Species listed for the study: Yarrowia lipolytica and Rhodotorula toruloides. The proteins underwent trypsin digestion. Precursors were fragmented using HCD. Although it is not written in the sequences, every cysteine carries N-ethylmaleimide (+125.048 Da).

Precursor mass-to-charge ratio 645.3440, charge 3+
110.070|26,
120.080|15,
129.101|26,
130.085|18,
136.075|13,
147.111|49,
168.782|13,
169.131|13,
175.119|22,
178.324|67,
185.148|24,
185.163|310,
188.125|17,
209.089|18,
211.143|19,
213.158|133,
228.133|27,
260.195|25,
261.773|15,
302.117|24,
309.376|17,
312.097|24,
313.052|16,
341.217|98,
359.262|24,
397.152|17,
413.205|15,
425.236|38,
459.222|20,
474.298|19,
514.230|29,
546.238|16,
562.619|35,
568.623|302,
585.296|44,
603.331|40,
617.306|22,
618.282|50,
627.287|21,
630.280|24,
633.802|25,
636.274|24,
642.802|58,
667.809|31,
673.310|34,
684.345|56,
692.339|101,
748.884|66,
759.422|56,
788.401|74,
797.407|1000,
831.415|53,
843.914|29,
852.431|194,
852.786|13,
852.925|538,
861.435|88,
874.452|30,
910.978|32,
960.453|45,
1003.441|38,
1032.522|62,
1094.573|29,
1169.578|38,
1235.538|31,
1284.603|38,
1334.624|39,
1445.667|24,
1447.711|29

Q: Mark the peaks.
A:
immonium H 110.070
y1-H2O 129.101
y1-NH3 130.085
y1 147.111
a2 185.163
internal-PL 211.143
b2 213.158
internal-VQ 228.133
y2 260.195
b3 341.217
y3 359.262
internal-PLVD 425.236
y4 474.298
y11 2+ 585.296
y5 603.331
y12-H2O 2+ 633.802
y12 2+ 642.802
y13 2+ 692.339
y14 2+ 748.884
y7 759.422
y15 2+ 797.407
y16-H2O 2+ 852.431
y16-NH3 2+ 852.925
y16 2+ 861.435
y8 874.452
y17 2+ 910.978
y10 1032.522
y11 1169.578
y12 1284.603

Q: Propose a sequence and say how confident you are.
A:
  LVQPLVDHGTDGVEDVIK [99%]

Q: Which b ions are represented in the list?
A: b2 and b3.